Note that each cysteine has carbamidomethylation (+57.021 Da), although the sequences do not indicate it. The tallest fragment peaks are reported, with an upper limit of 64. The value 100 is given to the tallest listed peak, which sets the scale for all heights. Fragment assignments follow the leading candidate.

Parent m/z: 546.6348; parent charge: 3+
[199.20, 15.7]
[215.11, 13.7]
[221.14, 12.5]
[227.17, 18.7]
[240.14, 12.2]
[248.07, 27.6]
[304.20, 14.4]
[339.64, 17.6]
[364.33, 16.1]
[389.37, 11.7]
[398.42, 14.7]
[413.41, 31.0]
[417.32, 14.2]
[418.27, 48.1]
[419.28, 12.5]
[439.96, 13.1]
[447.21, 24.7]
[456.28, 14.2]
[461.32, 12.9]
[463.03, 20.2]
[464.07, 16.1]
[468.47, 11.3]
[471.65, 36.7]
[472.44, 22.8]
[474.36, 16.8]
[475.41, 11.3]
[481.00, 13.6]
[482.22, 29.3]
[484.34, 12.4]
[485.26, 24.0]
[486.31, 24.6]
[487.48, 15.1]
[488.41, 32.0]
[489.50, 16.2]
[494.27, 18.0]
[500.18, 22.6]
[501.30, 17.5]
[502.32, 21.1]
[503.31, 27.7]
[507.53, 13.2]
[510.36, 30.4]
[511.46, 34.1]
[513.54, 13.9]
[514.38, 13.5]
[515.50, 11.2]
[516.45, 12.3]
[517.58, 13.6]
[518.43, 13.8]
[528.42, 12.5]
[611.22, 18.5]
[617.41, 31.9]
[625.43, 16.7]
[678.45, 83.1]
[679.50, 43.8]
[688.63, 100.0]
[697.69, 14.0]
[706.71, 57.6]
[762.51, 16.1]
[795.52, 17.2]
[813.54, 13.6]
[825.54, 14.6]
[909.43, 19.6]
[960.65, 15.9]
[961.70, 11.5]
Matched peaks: y2 at 304.20, y3 at 418.27, y5 at 678.45, y6 at 825.54, y6 2+ at 413.41, y8 2+ at 507.53, y12 2+ at 706.71, b2 at 227.17, b6 at 625.43, b8 at 813.54, b9 at 960.65, b9 2+ at 481.00, b11 2+ at 611.22, b5-H2O at 494.27, a2 at 199.20, y3 13C at 419.28, y5 13C at 679.50, b9 13C at 961.70
Leading candidate: ILSPTLSTFFINER - 99%
Calculated mass: 1636.8825 Da
Mass error: +0.1 ppm
Explained intensity: 33%
Bond coverage: 6 of 13
Precursor neutral mass: 1636.883 Da

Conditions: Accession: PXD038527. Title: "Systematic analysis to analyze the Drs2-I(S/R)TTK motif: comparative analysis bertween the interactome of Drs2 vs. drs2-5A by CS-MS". Origin (species): Saccharomyces cerevisiae. Recorded for this sample: material: cells; treatment: DSSO crosslinking 2.5 mM; extract: GFP-Trap pull-down. The protein sample was treated with trypsin for digestion. For these measurements the instrument was LTQ Orbitrap Velos and fragmentation was done by CID. Fragments were measured at unit resolution, so match them within 0.5 m/z.